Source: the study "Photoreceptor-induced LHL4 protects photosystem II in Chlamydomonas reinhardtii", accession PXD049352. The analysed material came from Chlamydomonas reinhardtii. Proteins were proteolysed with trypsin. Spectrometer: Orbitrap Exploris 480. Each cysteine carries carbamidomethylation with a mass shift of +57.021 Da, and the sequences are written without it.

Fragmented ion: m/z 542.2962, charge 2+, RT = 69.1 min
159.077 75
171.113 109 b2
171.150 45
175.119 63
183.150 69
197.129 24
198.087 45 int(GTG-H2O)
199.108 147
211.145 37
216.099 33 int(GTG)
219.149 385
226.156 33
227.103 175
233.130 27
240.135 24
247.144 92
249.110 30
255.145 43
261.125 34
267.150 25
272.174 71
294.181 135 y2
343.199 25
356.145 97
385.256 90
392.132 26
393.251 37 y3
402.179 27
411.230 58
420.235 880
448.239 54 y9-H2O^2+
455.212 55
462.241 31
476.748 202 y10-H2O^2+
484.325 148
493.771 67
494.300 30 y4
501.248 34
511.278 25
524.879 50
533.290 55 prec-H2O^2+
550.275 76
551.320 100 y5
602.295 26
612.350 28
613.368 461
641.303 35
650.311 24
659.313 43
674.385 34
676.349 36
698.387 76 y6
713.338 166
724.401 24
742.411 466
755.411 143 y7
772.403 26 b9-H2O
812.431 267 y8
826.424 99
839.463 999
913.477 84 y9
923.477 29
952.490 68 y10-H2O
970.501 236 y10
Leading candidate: LGTGGFGTVFK - very strong, 99%
PTMs: none | Theoretical neutral mass: 1082.5760 Da | Mass error: +1.7 ppm | Cleavages seen: 9 of 10 | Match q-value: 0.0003